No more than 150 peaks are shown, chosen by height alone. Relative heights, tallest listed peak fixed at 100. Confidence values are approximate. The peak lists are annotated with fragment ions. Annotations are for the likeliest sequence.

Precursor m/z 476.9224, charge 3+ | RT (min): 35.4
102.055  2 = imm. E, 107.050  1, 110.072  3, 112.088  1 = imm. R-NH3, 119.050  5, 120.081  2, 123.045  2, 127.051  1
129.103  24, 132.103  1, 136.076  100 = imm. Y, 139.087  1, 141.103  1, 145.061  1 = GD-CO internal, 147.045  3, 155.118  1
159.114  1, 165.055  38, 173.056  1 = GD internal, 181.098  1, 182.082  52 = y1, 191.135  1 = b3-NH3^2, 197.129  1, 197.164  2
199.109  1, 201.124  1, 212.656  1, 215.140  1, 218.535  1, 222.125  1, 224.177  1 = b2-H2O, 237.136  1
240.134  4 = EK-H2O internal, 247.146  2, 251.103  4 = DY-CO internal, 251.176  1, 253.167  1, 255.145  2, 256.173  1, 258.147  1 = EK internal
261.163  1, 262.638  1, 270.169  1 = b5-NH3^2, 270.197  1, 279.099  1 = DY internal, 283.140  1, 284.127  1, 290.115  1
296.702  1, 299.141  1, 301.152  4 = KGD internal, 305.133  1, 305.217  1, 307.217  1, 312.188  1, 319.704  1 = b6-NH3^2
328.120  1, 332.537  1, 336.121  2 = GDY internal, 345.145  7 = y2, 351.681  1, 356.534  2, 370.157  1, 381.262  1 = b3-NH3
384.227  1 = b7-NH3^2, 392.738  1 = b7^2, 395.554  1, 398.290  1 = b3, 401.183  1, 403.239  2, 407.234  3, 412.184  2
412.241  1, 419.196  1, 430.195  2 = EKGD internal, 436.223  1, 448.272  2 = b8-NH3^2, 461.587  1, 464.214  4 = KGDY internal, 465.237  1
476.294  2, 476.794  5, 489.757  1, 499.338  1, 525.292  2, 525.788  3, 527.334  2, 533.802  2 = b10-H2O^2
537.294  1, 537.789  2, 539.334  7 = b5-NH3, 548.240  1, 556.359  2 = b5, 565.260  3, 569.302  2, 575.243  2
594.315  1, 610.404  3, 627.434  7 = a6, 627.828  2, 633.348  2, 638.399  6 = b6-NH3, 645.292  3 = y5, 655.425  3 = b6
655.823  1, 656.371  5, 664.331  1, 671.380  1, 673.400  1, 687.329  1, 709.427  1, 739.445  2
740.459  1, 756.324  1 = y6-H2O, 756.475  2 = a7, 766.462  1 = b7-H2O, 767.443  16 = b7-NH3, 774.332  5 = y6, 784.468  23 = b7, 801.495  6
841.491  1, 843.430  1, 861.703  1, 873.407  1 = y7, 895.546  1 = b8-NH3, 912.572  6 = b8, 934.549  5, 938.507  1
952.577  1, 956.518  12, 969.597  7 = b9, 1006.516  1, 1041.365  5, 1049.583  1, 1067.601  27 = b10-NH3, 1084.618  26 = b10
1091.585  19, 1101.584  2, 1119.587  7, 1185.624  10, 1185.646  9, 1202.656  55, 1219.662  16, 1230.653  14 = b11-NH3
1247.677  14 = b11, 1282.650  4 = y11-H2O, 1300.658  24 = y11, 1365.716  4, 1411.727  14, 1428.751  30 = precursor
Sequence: KLRASVEKGDYY - 0.99
Modifications: none
Monoisotopic mass: 1427.7409 Da
Precursor error: +3.1 ppm
Share of listed intensity explained: 56%
Bond coverage: 9 of 11
Protein: Golgi to ER traffic protein 4 homolog (GET4, Q7L5D6)
Residues: 29-40
Order not fixed by the main ion series: L2-R3, A4-S5

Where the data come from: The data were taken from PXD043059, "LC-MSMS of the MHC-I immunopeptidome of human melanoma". This sample is of Homo sapiens origin. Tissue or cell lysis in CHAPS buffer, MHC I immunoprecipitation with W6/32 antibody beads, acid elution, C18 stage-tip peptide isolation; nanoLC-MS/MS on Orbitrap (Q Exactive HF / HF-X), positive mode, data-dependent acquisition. Experimental condition: extract: MHC class I immunoprecipitated peptides. Note that the peptides were measured with no protease digestion.